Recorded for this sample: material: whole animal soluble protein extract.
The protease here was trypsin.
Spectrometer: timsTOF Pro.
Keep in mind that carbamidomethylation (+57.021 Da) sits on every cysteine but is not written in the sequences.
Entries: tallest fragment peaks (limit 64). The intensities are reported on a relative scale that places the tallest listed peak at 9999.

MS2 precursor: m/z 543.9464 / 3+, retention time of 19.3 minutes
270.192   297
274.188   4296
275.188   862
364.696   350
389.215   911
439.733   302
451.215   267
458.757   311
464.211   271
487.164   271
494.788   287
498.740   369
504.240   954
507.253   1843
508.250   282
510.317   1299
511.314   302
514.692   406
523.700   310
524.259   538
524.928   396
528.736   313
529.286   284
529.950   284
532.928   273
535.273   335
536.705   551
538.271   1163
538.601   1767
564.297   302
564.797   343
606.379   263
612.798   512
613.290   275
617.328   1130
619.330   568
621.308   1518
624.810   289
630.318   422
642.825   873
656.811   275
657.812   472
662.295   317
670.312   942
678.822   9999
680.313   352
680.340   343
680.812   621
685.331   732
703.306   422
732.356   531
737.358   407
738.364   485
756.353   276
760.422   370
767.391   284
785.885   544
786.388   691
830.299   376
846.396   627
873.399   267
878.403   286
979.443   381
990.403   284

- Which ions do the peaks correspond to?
  274.188 -> y2 | 389.215 -> y3 | 504.240 -> y4 | 617.328 -> y5 | 732.356 -> y6 | 846.396 -> y7 | 680.812 -> y11++ | 737.358 -> y12++ | 270.192 -> b2 | 507.253 -> b8++ | 621.308 -> b10++ | 678.822 -> b11++ | 510.317 -> b4-NH3 | 606.379 -> b5-H2O | 767.391 -> b6-NH3 | 498.740 -> b8-NH3++ | 612.798 -> b10-NH3++ | 670.312 -> b11-NH3++ | 538.271 -> prec-NH3+++ | 487.164 -> internal PCND | 538.601 -> prec-NH3+++ isotope

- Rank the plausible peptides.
  1) RLTRPCNDLDDVR - 99%

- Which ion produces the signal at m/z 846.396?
  The ion observed at m/z 846.396 is y7. It represents the last 7 residues (NDLDDVR), charge 1+.